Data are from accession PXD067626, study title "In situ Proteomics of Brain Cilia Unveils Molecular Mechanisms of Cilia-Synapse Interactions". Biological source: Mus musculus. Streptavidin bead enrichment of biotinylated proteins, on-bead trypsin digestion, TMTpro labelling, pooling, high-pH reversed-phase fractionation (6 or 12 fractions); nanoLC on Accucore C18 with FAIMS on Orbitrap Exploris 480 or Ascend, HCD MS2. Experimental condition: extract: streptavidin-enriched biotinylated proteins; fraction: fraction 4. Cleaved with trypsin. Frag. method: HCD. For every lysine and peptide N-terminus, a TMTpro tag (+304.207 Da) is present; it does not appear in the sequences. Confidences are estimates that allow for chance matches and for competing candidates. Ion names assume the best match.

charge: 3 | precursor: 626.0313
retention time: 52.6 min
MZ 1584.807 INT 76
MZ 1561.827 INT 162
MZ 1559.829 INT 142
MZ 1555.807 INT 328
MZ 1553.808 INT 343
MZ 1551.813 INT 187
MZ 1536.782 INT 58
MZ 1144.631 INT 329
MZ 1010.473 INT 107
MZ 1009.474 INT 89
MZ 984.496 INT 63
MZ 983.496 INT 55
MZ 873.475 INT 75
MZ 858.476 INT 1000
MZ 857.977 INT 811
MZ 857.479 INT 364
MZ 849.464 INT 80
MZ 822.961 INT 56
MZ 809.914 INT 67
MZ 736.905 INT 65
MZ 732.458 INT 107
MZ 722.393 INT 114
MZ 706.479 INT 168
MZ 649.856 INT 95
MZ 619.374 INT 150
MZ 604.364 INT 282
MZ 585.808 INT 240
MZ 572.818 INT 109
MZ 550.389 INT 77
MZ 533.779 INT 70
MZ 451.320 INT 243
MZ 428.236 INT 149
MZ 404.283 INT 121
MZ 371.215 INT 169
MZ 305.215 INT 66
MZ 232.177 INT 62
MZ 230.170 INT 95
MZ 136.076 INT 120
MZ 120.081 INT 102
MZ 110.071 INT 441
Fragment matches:
* 451.320 = y1
* 550.389 = y2
* 706.479 = y4
* 1144.631 = y8
* 572.818 = y8(2+)
* 736.905 = y11(2+)
* 404.283 = b1
* 619.374 = b3
* 732.458 = b4
* 120.081 = imm F
* 305.215 = whole tag
Best match: VNTIPGFDGVVK with a sodium ion in place of a proton (+21.982 Da); the site is not settled (fairly high)
From protein: Propionyl-CoA carboxylase alpha chain, mitochondrial (Pcca, Q91ZA3) | Location: 185-196